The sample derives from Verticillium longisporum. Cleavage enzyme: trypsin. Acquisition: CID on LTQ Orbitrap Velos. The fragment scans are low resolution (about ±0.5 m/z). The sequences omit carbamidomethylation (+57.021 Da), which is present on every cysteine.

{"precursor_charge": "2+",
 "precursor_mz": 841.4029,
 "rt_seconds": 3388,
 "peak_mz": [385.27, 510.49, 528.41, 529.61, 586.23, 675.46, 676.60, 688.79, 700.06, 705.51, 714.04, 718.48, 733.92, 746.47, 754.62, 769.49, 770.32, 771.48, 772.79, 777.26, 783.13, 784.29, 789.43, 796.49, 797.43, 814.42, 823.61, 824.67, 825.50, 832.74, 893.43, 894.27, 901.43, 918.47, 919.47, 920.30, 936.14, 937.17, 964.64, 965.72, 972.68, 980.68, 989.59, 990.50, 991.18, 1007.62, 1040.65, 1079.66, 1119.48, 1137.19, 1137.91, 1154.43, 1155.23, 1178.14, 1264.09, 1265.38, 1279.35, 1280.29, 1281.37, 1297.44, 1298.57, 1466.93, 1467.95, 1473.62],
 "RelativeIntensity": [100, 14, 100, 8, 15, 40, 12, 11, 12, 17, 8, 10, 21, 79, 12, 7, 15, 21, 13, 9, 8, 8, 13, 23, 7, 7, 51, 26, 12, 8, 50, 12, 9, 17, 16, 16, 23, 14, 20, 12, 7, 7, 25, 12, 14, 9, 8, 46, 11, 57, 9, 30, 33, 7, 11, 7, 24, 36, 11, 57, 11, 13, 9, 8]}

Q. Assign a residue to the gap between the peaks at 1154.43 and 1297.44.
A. For a gap of 143.01, the match is glutamate (E) with methylation, with residue mass 143.06.

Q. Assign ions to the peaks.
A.
ion	m/z
y3 +PIR	385.27
y4 +E(me)	528.41
y5 +F	675.46
y6 +A	746.47
y7 +F	893.43
y8 +A	964.64
y9 +D	1079.66
y12 +SNW	1466.93
y12(2+)	733.92
b6	718.48
b7 +A	789.43
b9 +FA	1007.62
b10 +F	1154.43
b11 +E(me)	1297.44
b5-NH3	586.23
b7-H2O	771.48
b8-H2O	918.47
p-H2O(2+)	832.74
y5 M+1	676.60
y7 M+1	894.27
y8 M+1	965.72
b11 M+1	1298.57
y12 M+1	1467.95

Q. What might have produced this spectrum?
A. TNSNWDAFAFE(me)PIR - strong

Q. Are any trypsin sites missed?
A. Count: 0.

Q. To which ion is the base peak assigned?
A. m/z 385.27 = y3; the last 3 residues (PIR), charge 1+.